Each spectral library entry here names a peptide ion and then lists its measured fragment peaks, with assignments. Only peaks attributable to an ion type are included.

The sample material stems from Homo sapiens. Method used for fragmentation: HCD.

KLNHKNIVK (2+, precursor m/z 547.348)
[101.108, 9] "a1"
[110.072, 8] "immonium H"
[129.102, 100] "y1-H2O"
[130.086, 29] "y1-NH3"
[147.113, 53] "y1"
[242.185, 5] "b2"
[246.182, 24] "y2"
[252.109, 3] "int NH"
[368.219, 7] "b6(2+)"
[416.245, 3] "b7-NH3(2+)"
[424.759, 24] "b7(2+)"
[426.758, 13] "y7(2+)"
[455.297, 3] "y4-H2O"
[465.776, 13] "b8-NH3(2+)"
[473.311, 12] "y4"
[474.294, 39] "b8(2+)"
[483.299, 17] "y8(2+)"
[493.290, 16] "b4"
[538.343, 11] "prec-H2O(2+)"
[538.836, 34] "prec-NH3(2+)"
[601.406, 11] "y5"
[621.385, 9] "b5"
[738.465, 14] "y6"
[831.482, 9] "b7-NH3"
[848.510, 24] "b7"
[852.506, 33] "y7"
[930.553, 9] "b8-NH3"
[947.579, 36] "b8"
[965.593, 21] "y8"
Reliability: 0.99